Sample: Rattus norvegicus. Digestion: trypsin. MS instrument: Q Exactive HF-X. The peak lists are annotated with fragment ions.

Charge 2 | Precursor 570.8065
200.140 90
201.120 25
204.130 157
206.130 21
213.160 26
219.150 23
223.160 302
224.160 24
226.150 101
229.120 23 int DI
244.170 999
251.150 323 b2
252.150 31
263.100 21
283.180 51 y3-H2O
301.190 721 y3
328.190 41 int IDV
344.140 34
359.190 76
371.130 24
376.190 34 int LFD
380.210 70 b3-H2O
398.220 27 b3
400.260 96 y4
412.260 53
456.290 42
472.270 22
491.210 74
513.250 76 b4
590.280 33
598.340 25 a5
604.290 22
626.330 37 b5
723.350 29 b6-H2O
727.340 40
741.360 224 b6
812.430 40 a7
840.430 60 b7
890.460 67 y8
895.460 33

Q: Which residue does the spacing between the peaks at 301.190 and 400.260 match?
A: Gap 99.070: valine (V), residue mass 99.068.

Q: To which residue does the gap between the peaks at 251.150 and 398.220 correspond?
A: Gap of 147.070 observed, consistent with residue mass 147.068 for phenylalanine (F).

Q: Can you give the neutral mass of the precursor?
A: 1139.598 Da = 2 × (m/z − 1.00728).

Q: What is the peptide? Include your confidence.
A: HLFDIDVPGK, 0.99

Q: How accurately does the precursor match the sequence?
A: The m/z should be 570.8060 in theory, so the error is +0.8 ppm.

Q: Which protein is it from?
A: Omega-amidase NIT2 (Nit2, Q497B0), residues 114 to 123.

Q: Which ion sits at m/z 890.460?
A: The ion observed at m/z 890.460 is y8. It represents the last 8 residues (FDIDVPGK), charge 1+.